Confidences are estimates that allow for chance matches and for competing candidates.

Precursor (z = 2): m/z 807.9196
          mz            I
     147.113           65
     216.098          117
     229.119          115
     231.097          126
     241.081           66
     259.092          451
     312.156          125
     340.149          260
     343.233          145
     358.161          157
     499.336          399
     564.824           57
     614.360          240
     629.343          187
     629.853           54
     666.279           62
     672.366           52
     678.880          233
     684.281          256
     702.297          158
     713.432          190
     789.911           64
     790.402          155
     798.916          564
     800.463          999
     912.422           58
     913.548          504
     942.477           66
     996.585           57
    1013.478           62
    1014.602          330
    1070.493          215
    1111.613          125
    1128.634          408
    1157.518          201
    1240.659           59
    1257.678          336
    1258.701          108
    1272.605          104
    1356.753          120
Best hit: EEVENTISVDRPVK
Conf.: 0.99
Calculated monoisotopic mass: 1613.8261 Da; Error: -0.9 ppm; From protein: Calpain-3 (CAPN3, P20807); Taxon: Homo sapiens; Stretches of unproven order: P12-V13
Marked peaks:
800.463  y7
798.916  precursor-H2O++
913.548  y8
259.092  b2
1128.634  y10
499.336  y4
1257.678  y11
1014.602  y9
340.149  b3-H2O
684.281  b6-H2O
614.360  y5
678.880  y12++
713.432  y6
629.343  y11++
702.297  b6
358.161  b3
343.233  y3
231.097  a2
1111.613  y10-NH3
1356.753  y12
216.098  int NT
229.119  int EV
1272.605  b11
241.081  b2-H2O
147.113  y1
1240.659  y11-NH3
996.585  y9-H2O
564.824  y10++

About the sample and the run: Sample from Homo sapiens. The spectra were recorded with HCD fragmentation.